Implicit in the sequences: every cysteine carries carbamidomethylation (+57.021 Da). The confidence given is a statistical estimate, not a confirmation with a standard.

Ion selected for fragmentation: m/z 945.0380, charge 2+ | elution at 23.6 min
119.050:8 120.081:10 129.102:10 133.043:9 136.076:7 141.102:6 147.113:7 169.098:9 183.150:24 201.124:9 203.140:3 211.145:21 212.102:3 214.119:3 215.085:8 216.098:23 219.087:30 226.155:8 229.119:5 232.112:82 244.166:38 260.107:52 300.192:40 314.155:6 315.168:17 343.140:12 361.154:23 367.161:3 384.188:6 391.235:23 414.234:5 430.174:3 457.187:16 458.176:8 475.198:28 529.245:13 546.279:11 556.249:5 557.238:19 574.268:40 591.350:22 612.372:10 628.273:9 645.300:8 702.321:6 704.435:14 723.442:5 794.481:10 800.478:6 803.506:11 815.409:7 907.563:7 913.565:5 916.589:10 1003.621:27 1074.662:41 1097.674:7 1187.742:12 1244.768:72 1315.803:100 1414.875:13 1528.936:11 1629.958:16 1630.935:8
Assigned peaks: 147.11 is y1 +K, 244.17 is y2 +P, 391.24 is y3 +F, 591.35 is y5 +SL, 704.44 is y6 +I, 803.51 is y7 +V, 916.59 is y8 +L, 1003.62 is y9 +S, 1074.66 is y10 +A, 1187.74 is y11 +L, 1244.77 is y12 +G, 1315.80 is y13 +A, 1414.88 is y14 +V, 1629.96 is y16 +TN, 260.11 is b2 +CV, 361.15 is b3 +T, 475.20 is b4 +N, 574.27 is b5 +V, 645.30 is b6 +A, 702.32 is b7 +G, 815.41 is b8 +L, 129.10 is y1-H2O, 226.16 is y2-H2O, 343.14 is b3-H2O, 457.19 is b4-H2O, 458.18 is b4-NH3, 557.24 is b5-NH3, 628.27 is b6-NH3, 133.04 is a1, 232.11 is a2, 201.12 is int VT, 214.12 is int NV, 216.10 is int TN, 300.19 is int SLV, 315.17 is int VTN, 414.23 is int VTNV, 120.08 is immonium F
Sequence: CVTNVAGLASLVISLFPK
Conf.: very strong, 99%
Elemental formula: C86H145N21O24S
Precursor mass error: +6.5 ppm
Matched intensity: 78%
Bond coverage: 15 of 17
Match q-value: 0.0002
Source protein: TMEM205-like domain-containing protein (PF3D7_1237700, Q8I546)
Location: 10-27
Neutral mass: 1888.061 Da

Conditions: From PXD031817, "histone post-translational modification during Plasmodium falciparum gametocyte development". The sample was sourced from Plasmodium falciparum 3D7. Saponin-released gametocytes lysed in Triton buffer; histones acid-extracted (0.25 M HCl), TCA-precipitated, separated by SDS-PAGE, three gel slices digested with trypsin, chymotrypsin or elastase; NanoAcquity nanoLC coupled to Q Exactive Plus Orbitrap MS/MS. Experimental condition: strain: 3D7; material: gametocytes; extract: acid-extracted histones, in-gel digest. Digestion protease: trypsin. Instrument of acquisition: Q Exactive Plus.